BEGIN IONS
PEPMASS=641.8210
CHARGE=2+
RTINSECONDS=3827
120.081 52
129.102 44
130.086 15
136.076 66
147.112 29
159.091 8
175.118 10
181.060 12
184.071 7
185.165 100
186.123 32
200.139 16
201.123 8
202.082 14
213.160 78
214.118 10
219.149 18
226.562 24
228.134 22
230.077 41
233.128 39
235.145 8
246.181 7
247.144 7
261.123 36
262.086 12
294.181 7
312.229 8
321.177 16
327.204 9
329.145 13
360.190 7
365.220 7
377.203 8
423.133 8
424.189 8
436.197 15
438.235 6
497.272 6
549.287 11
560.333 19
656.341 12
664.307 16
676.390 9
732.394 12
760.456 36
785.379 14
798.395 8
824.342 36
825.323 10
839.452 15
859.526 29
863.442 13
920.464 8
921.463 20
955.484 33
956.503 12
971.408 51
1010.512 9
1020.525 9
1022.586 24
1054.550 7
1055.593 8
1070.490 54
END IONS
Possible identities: {"LVVFC(+57.02)DIDSSK": "99%"}
Modifications: carbamidomethylation on C5
Formula: C56H91N13O19S
Theoretical neutral mass: 1281.6275 Da
Mass error: -0.0 ppm
Share of listed intensity explained: 41%
From protein: Phosphatase, C-terminal domain of histone macro H2A1 like protein (Ferpe_0386, H9UAI3)
Residues: 164-174
Protein's organism: Fervidobacterium pennivorans
Neutral mass: 1281.627 Da
Peak annotations: y1 = 147.112; y3 = 321.177; y4 = 436.197; y5 = 549.287; y6 = 664.307; y7 = 824.342; y8 = 971.408; y9 = 1070.490; b2 = 213.160; b3 = 312.229; y1-H2O = 129.102; y1-NH3 = 130.086; a2 = 185.165; internal FC(+57.02)D = 423.133; immonium F = 120.081
Another precursor seems to contribute: YPYVSISGAVVK (2+, m/z 641.86): y2 = 246.181; b2 = 261.123; b3 = 424.189; y8 = 760.456; y9 = 859.526; y10 = 1022.586

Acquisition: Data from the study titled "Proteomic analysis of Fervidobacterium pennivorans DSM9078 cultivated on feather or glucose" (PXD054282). Species sampled: Fervidobacterium pennivorans DSM 9078. The sample: strain: DSM 9078; genome: CP003260. Proteolysis: trypsin. Spectra were acquired on Orbitrap Exploris 480.